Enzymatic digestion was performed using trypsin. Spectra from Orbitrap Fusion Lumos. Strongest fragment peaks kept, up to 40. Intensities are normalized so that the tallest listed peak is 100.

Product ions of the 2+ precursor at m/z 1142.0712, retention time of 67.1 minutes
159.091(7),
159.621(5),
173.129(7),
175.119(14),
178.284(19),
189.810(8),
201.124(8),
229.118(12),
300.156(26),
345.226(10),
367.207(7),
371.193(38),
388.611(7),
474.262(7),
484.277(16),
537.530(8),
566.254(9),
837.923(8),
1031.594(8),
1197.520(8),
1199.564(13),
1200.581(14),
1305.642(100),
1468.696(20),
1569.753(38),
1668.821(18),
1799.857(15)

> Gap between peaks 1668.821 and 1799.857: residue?
Measured gap 131.036 versus residue mass 131.040: a match to methionine (M).

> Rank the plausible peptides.
  DLAAIMVTYPSTNGVFEEGIR [very high]

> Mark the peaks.
175.119 y_1 | 201.124 a_2 | 229.118 b_2 | 300.156 b_3 | 345.226 y_3 | 371.193 b_4 | 474.262 y_4 | 484.277 b_5 | 1305.642 y_12 | 1468.696 y_13 | 1569.753 y_14 | 1668.821 y_15 | 1799.857 y_16

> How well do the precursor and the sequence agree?
The calculated m/z is 1142.0699, so the error is +1.1 ppm.